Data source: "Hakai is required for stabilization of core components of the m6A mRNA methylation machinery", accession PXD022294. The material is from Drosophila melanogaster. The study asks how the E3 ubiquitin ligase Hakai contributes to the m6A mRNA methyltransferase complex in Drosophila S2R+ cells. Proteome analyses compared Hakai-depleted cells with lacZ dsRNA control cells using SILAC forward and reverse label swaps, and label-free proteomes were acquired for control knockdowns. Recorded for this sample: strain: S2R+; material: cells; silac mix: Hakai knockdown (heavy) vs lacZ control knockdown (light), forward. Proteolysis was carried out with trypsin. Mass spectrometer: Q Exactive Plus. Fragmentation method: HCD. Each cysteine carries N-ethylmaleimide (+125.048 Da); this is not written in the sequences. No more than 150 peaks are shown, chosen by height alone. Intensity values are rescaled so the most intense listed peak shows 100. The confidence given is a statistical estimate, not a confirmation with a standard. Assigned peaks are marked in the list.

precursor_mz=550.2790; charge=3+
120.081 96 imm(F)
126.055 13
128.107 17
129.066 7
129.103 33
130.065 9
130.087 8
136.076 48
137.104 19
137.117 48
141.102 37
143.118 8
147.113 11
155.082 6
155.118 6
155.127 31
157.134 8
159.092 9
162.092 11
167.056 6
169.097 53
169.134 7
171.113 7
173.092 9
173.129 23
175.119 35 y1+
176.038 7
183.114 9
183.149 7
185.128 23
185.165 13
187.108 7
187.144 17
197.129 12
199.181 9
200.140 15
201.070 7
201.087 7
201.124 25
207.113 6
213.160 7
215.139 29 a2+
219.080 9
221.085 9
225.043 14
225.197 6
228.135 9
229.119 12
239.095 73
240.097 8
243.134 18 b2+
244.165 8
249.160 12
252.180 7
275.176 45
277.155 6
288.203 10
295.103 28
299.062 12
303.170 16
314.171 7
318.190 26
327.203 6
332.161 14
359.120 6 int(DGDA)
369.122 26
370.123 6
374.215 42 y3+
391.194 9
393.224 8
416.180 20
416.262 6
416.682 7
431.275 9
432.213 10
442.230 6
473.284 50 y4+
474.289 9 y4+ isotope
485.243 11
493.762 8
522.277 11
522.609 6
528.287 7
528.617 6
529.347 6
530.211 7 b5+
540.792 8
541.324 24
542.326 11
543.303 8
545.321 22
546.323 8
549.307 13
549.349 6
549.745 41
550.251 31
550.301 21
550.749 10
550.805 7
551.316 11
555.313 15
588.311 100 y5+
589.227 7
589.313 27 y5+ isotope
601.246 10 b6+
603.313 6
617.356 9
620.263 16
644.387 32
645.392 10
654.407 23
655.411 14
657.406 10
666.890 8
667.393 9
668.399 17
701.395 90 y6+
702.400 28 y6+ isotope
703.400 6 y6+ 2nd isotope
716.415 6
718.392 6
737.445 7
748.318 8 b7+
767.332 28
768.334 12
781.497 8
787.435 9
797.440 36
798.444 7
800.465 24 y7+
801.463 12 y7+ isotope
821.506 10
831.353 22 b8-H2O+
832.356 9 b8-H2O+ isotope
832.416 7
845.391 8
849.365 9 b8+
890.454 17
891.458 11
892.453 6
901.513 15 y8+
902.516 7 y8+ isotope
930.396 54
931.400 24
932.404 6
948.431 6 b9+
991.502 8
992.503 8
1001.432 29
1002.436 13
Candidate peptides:
- IEDGDAFTVLDVAQR - 99%
Modified residues: none
Molecular formula: C71H113N19O26
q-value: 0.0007
Protein match: Something about silencing protein 10 (Sas10, Q9I7W5)
Protein's organism: Drosophila melanogaster
Neutral mass: 1647.815 Da
Order taken from the database: I1-E2, D3-D5, A13-Q14